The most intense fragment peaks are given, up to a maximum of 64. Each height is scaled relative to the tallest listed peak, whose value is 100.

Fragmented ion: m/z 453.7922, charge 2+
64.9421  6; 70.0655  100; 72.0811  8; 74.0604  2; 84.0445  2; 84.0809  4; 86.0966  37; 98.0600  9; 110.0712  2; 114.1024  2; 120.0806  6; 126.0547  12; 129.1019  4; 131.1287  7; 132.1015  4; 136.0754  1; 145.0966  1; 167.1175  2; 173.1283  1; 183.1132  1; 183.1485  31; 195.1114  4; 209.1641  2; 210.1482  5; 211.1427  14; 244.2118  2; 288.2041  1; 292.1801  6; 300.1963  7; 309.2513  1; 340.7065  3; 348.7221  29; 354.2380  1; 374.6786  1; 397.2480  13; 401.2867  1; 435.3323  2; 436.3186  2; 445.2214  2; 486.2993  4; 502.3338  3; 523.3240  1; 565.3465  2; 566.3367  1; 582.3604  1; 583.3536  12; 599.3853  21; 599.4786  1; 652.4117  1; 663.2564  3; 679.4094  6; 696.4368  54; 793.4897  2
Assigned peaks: 70.0655 = P immonium, 696.4368 = y6, 86.0966 = L/I immonium, 183.1485 = a2, 348.7221 = y6^2, 599.3853 = y5, 211.1427 = b2, 397.2480 = y7^2, 300.1963 = y5^2, 679.4094 = y6-NH3, 195.1114 = int PP, 132.1015 = y1, 502.3338 = y4, 793.4897 = y7, 167.1175 = int PP-CO, 565.3465 = int PPTLR, 74.0604 = T immonium, 582.3604 = y5-NH3, 288.2041 = y2, 401.2867 = y3
Peptide: LPPPTLRI (99%)
Modified residues: none | Chemical formula: C43H75N11O10 | Cleavages seen: 7 of 7 | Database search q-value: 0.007 | Organism: Homo sapiens | Residues the ladder does not order: none

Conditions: Sample species: Homo sapiens. Tissue pulverised and lysed; HLA class I complexes immunopurified with W6/32 antibody on Protein G; peptides eluted in 10% acetic acid; offline RP-HPLC into 11 pooled fractions; nano LC-MS/MS on Q Exactive, label-free. Recorded for this sample: material: kidney tumour tissue; clinical group: renal cell carcinoma; extract: HLA class I immunopeptides (W6/32 immunoprecipitation); fraction: 4. The peptides under study were measured in the absence of a protease digestion step. Mass spectrometer: Q Exactive HF.